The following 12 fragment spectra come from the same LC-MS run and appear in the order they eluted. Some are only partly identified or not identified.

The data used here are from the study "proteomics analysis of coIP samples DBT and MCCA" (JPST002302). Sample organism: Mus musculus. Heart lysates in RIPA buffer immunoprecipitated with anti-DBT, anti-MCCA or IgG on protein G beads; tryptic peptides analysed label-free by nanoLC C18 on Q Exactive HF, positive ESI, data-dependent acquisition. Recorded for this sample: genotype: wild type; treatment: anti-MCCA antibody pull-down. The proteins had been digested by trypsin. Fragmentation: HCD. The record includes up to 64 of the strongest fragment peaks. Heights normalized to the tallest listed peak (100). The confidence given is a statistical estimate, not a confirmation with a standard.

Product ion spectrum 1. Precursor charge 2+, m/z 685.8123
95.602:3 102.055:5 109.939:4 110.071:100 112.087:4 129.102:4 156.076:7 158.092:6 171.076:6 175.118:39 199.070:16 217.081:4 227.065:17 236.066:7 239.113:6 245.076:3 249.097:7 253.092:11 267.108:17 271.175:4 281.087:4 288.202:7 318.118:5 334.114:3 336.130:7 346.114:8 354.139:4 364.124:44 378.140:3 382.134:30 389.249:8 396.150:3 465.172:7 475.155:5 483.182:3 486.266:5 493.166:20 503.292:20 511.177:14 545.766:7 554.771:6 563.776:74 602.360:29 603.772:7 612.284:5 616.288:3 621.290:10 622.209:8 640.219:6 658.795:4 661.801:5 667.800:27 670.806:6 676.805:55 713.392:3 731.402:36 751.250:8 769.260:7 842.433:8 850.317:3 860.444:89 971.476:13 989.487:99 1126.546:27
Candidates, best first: {"(carb)-SNHEEEVNTLR": "strong"}
Peaks accounted for:
175.118: y1
288.202: y2
389.249: y3
503.292: y4
602.360: y5
731.402: y6
860.444: y7
989.487: y8
1126.546: y9
563.776: y9++
158.092: y1-NH3
271.175: y2-NH3
486.266: y4-NH3
713.392: y6-H2O
842.433: y7-H2O
971.476: y8-H2O
554.771: y9-H2O++
612.284: y10-NH3++
483.182: b8-NH3++
676.805: p-H2O++
239.113: int(HE-CO)
249.097: int(HE-H2O)
267.108: int(HE)
378.140: int(HEE-H2O)
396.150: int(HEE)
102.055: immonium E
110.071: immonium H
112.087: immonium R-NH3

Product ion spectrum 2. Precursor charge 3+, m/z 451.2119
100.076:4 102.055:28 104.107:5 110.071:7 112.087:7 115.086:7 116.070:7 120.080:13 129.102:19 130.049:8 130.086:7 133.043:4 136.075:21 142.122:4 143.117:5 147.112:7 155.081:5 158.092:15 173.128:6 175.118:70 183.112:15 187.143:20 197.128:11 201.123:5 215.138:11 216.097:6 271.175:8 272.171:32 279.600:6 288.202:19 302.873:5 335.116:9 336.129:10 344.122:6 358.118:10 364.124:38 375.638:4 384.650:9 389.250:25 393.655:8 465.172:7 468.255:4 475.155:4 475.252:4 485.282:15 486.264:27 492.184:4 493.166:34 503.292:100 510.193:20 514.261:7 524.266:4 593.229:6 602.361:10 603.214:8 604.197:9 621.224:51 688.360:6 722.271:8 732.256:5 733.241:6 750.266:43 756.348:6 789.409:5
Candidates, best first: {"QN(-nh3)HEEEVNTLR": "moderate", "Q(-nh3)NHEEEVNTLR": "very weak"}
Positional isomers that this scan does not fully resolve.
Peaks accounted for for the first candidate:
175.118: y1
288.202: y2
389.250: y3
503.292: y4
602.361: y5
492.184: b4
621.224: b5
750.266: b6
375.638: b6++
158.092: y1-NH3
271.175: y2-NH3
485.282: y4-H2O
486.264: y4-NH3
475.155: b4-NH3
603.214: b5-H2O
604.197: b5-NH3
732.256: b6-H2O
733.241: b6-NH3
593.229: a5
722.271: a6
187.143: int(TL-CO)
197.128: int(TL-H2O)
215.138: int(TL)
216.097: int(NT)
364.124: int(N(-nh3)HE)
493.166: int(N(-nh3)HEE)
102.055: immonium E
110.071: immonium H
112.087: immonium R-NH3

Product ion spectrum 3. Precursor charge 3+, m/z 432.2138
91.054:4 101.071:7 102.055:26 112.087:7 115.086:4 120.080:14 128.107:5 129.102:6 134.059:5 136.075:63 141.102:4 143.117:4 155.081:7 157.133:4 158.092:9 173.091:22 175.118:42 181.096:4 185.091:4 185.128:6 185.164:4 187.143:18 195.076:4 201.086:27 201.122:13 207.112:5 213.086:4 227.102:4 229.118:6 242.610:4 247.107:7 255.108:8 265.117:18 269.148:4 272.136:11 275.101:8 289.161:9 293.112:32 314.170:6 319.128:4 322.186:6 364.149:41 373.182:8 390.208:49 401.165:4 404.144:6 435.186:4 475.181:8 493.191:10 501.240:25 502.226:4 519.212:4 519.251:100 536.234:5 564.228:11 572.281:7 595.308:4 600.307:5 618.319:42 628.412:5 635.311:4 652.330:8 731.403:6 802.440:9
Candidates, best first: {"AQ(deam)YEALVETNR": "very strong"}
Peaks accounted for:
175.118: y1
289.161: y2
390.208: y3
519.251: y4
618.319: y5
731.403: y6
802.440: y7
201.086: b2
364.149: b3
493.191: b4
564.228: b5
158.092: y1-NH3
272.136: y2-NH3
373.182: y3-NH3
501.240: y4-H2O
502.226: y4-NH3
600.307: y5-H2O
475.181: b4-H2O
173.091: a2
536.234: a5
157.133: int(AL-CO)
185.128: int(AL)
201.122: int(VE-CO)
229.118: int(VE)
265.117: int(Q(deam)Y-CO)
293.112: int(Q(deam)Y)
314.170: int(EAL)
102.055: immonium E
112.087: immonium R-NH3
136.075: immonium Y

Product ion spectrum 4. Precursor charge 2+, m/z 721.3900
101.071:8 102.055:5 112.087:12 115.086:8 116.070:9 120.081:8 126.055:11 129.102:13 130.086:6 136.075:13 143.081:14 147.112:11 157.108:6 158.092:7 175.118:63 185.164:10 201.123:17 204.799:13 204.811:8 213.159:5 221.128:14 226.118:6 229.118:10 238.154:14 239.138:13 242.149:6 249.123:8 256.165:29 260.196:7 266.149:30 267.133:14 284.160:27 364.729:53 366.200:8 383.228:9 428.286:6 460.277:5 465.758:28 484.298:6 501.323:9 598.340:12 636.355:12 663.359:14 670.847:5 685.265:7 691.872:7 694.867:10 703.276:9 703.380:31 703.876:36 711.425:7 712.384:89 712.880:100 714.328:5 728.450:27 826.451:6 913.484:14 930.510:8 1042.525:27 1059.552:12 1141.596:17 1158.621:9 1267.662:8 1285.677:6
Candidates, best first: {"(ac)-QLVESDINGLRR": "weak", "(ac)-QLVESDLNGLRR": "weak"}
The I/L forms fit the peaks equally well.
Peaks accounted for for the first candidate:
175.118: y1
501.323: y4
728.450: y6
364.729: y6++
930.510: y8
465.758: y8++
1059.552: y9
1158.621: y10
636.355: y11++
284.160: b2
383.228: b3
714.328: b6
1267.662: b11
157.108: y1-H2O
158.092: y1-NH3
484.298: y4-NH3
598.340: y5-NH3
711.425: y6-NH3
826.451: y7-NH3
913.484: y8-NH3
1042.525: y9-NH3
1141.596: y10-NH3
266.149: b2-H2O
267.133: b2-NH3
366.200: b3-NH3
143.081: a1
256.165: a2
712.384: p-H2O++
712.880: p-NH3++
185.164: int(LV-CO)
201.123: int(VE-CO)
213.159: int(LV)
229.118: int(VE)
101.071: immonium Q
102.055: immonium E
112.087: immonium R-NH3

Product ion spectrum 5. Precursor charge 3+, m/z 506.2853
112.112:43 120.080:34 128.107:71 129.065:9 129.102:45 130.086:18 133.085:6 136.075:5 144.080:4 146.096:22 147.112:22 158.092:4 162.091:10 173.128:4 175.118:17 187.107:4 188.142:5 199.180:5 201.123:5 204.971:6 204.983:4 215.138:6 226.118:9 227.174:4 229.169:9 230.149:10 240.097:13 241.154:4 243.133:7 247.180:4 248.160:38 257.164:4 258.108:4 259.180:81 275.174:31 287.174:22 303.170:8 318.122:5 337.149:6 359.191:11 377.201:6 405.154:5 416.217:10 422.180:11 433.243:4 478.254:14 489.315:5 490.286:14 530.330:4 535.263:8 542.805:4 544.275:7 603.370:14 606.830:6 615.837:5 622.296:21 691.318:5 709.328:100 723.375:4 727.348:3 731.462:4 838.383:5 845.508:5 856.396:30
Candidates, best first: {"(+26)-FLEQQNKLLETK": "strong"}
Peaks accounted for:
147.112: y1
248.160: y2
377.201: y3
490.286: y4
603.370: y5
731.462: y6
845.508: y7
615.837: y10++
287.174: b2
416.217: b3
544.275: b4
129.102: y1-H2O
130.086: y1-NH3
230.149: y2-H2O
359.191: y3-H2O
542.805: y9-NH3++
606.830: y10-H2O++
146.096: a1
259.180: a2
120.080: immonium F

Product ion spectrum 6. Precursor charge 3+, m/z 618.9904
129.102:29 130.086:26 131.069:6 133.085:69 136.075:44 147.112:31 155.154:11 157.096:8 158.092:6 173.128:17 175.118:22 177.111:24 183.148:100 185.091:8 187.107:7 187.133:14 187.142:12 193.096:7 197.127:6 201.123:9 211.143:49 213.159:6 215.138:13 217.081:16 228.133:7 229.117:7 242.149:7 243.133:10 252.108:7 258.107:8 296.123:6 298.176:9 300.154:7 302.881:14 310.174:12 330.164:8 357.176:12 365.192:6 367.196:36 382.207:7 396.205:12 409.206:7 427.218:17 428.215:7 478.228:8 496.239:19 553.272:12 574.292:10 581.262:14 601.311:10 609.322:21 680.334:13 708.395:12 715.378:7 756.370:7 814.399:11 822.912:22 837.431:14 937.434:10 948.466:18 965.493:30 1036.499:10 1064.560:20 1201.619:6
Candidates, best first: {"(+26)-LASELNHVQEVLEGYK": "strong"}
Peaks accounted for:
147.112: y1
310.174: y2
367.196: y3
496.239: y4
609.322: y5
708.395: y6
837.431: y7
965.493: y8
1064.560: y9
1201.619: y10
601.311: y10++
822.912: y14++
211.143: b2
298.176: b3
427.218: b4
396.205: b7++
574.292: b10++
129.102: y1-H2O
130.086: y1-NH3
478.228: y4-H2O
948.466: y8-NH3
814.399: y14-NH3++
409.206: b4-H2O
183.148: a2
201.123: int(EV-CO)
213.159: int(VL)
215.138: int(EL-CO)
217.081: int(SE)
228.133: int(LN)
229.117: int(EV)
243.133: int(EL)
252.108: int(NH)
258.107: int(QE)
300.154: int(LEG)
330.164: int(SEL)
357.176: int(ELN)
365.192: int(LNH)
136.075: immonium Y

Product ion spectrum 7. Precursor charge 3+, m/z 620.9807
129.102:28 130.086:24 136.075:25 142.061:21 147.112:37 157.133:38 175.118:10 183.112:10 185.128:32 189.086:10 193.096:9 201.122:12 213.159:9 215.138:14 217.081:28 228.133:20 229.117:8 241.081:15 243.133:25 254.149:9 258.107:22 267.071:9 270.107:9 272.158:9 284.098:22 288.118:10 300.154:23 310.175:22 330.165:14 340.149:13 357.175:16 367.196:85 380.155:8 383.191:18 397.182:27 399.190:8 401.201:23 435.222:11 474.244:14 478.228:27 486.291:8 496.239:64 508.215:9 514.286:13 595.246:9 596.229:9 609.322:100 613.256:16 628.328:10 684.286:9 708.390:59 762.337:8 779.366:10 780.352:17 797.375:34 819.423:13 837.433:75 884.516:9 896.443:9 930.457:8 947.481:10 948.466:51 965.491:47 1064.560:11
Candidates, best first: {"LSSELNH(ox)VQEVLEGYK": "moderate"}
Peaks accounted for:
147.112: y1
310.175: y2
367.196: y3
496.239: y4
609.322: y5
708.390: y6
837.433: y7
965.491: y8
1064.560: y9
201.122: b2
797.375: b7
399.190: b7++
896.443: b8
129.102: y1-H2O
130.086: y1-NH3
478.228: y4-H2O
819.423: y7-H2O
947.481: y8-H2O
948.466: y8-NH3
474.244: y8-H2O++
183.112: b2-H2O
779.366: b7-H2O
780.352: b7-NH3
189.086: int(SE-CO)
213.159: int(VL)
215.138: int(EL-CO)
217.081: int(SE)
228.133: int(LN)
229.117: int(EV)
243.133: int(EL)
258.107: int(QE)
300.154: int(LEG)
330.165: int(SEL)
357.175: int(ELN)
136.075: immonium Y

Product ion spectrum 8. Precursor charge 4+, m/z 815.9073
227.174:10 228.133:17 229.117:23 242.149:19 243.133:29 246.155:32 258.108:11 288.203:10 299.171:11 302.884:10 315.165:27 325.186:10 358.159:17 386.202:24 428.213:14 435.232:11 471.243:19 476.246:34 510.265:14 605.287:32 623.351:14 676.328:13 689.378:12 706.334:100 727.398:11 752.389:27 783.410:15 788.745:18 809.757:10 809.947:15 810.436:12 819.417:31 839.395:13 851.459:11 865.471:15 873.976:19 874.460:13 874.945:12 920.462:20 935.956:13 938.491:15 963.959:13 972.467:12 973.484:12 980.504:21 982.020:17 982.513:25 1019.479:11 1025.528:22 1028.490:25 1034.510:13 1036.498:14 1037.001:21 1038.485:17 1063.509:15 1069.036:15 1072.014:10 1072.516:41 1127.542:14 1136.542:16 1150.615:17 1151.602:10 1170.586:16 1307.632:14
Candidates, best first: {"TVNALEIELQAQHSM(ox)RNSLESTLAETEAR with an M+3 precursor": "strong"}
Peaks accounted for:
246.155: y2
476.246: y4
605.287: y5
676.328: y6
1038.485: y18++
315.165: b3
386.202: b4
1028.490: b28+++

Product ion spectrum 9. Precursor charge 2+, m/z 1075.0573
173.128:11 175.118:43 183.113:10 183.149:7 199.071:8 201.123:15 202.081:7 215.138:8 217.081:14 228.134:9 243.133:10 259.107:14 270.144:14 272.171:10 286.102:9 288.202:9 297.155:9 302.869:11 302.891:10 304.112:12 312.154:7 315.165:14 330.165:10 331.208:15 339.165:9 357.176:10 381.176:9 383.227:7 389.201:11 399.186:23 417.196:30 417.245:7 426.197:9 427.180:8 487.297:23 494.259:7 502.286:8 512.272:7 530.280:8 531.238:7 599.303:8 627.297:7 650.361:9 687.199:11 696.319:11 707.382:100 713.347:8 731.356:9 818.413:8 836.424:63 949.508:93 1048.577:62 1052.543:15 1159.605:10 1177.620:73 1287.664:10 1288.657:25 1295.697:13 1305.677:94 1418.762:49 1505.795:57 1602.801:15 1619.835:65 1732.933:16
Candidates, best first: {"LSSELNSLQEVLEGYK(fo)RR": "strong"}
Peaks accounted for:
175.118: y1
487.297: y3
650.361: y4
707.382: y5
836.424: y6
949.508: y7
1048.577: y8
1177.620: y9
1305.677: y10
1418.762: y11
1505.795: y12
1619.835: y13
1732.933: y14
201.123: b2
417.196: b4
530.280: b5
731.356: b7
818.413: y6-H2O
1159.605: y9-H2O
1287.664: y10-H2O
1288.657: y10-NH3
1602.801: y13-NH3
183.113: b2-H2O
270.144: b3-H2O
399.186: b4-H2O
512.272: b5-H2O
627.297: b6-NH3
713.347: b7-H2O
1295.697: b12-H2O
173.128: a2
389.201: a4
502.286: a5
199.071: int(SE-H2O)
202.081: int(NS)
215.138: int(EL-CO)
217.081: int(SE)
228.134: int(LN)
243.133: int(EL)
286.102: int(SSE-H2O)
297.155: int(LNS-H2O)
304.112: int(SSE)
312.154: int(SEL-H2O)
315.165: int(LNS)
330.165: int(SEL)
339.165: int(ELN-H2O)
357.176: int(ELN)

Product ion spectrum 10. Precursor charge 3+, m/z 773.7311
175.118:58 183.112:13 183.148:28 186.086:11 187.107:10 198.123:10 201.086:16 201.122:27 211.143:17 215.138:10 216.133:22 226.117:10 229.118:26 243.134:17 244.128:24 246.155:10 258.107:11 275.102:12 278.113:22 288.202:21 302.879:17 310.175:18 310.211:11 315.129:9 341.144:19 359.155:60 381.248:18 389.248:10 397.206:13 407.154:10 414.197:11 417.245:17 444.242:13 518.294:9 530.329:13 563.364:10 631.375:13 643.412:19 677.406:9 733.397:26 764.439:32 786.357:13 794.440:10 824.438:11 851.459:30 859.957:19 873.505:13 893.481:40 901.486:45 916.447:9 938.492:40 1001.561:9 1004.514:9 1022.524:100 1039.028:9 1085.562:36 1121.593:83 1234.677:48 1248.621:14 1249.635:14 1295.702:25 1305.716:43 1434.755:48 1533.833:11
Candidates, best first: {"K(fo)SDLEANVEALVEESNFLKR": "strong"}
Peaks accounted for:
175.118: y1
563.364: y4
677.406: y5
764.439: y6
893.481: y7
1022.524: y8
1121.593: y9
1234.677: y10
1305.716: y11
1434.755: y12
1533.833: y13
824.438: y14++
859.957: y15++
244.128: b2
359.155: b3
786.357: b7
1004.514: y8-H2O
226.117: b2-H2O
341.144: b3-H2O
216.133: a2
186.086: int(AN)
201.086: int(EA)
201.122: int(DL-CO)
215.138: int(LE-CO)
229.118: int(DL)
243.134: int(LE)
315.129: int(EAN)
414.197: int(EANV)

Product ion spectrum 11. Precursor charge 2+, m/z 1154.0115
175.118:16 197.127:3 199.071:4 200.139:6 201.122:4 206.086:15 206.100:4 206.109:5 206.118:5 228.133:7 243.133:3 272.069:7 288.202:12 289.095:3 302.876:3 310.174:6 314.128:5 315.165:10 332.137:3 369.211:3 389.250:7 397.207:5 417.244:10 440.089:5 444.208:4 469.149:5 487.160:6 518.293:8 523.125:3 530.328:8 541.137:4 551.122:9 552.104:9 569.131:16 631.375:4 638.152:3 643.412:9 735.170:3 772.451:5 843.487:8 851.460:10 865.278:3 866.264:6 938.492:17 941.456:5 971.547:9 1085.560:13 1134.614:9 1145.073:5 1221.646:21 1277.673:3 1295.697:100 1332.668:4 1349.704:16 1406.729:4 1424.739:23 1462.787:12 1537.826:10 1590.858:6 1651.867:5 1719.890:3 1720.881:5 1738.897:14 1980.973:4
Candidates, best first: {"QC(cam)C(triox)ESNLEPLFSGYIETLR": "strong"}
Peaks accounted for:
175.118: y1
288.202: y2
389.250: y3
518.293: y4
631.375: y5
851.460: y7
938.492: y8
1085.560: y9
1295.697: y11
1424.739: y12
1537.826: y13
1651.867: y14
1738.897: y15
289.095: b2
440.089: b3
569.131: b4
1406.729: y12-H2O
1720.881: y15-H2O
272.069: b2-NH3
551.122: b4-H2O
552.104: b4-NH3
638.152: b5-H2O
865.278: b7-H2O
866.264: b7-NH3
541.137: a4
200.139: int(NL-CO)
228.133: int(NL)
243.133: int(LE)
315.165: int(SNL)
444.208: int(ESNL)

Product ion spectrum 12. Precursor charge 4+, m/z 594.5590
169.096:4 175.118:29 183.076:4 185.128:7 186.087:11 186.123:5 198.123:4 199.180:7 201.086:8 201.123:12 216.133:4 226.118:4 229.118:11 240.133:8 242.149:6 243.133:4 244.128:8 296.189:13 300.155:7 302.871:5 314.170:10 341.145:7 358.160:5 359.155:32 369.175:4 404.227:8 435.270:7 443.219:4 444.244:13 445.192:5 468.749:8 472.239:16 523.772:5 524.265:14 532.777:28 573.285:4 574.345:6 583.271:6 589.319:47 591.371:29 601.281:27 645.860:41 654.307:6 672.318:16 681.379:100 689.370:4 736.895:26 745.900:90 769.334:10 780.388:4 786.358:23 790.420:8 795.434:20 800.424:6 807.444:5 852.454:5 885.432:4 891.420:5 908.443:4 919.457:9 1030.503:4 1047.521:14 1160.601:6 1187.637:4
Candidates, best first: {"(fo)-KSDLEANVEALIQETDFLRR": "strong"}
Peaks accounted for:
175.118: y1
591.371: y4
296.189: y4++
807.444: y6
404.227: y6++
468.749: y7++
532.777: y8++
589.319: y9++
645.860: y10++
681.379: y11++
745.900: y12++
795.434: y13++
852.454: y14++
244.128: b2
359.155: b3
472.239: b4
601.281: b5
672.318: b6
786.358: b7
885.432: b8
443.219: b8++
574.345: y4-NH3
689.370: y5-NH3
790.420: y6-NH3
919.457: y7-NH3
1047.521: y8-NH3
523.772: y8-H2O++
524.265: y8-NH3++
1160.601: y9-NH3
736.895: y12-H2O++
226.118: b2-H2O
341.145: b3-H2O
583.271: b5-H2O
654.307: b6-H2O
769.334: b7-NH3
216.133: a2
444.244: a4
573.285: a5
183.076: int(EA-H2O)
185.128: int(AL)
186.087: int(AN)
201.086: int(EA)
201.123: int(DL-CO)
229.118: int(DL)
242.149: int(IQ)
243.133: int(LE)
300.155: int(VEA)
314.170: int(LEA)
358.160: int(DLE)
445.192: int(SDLE)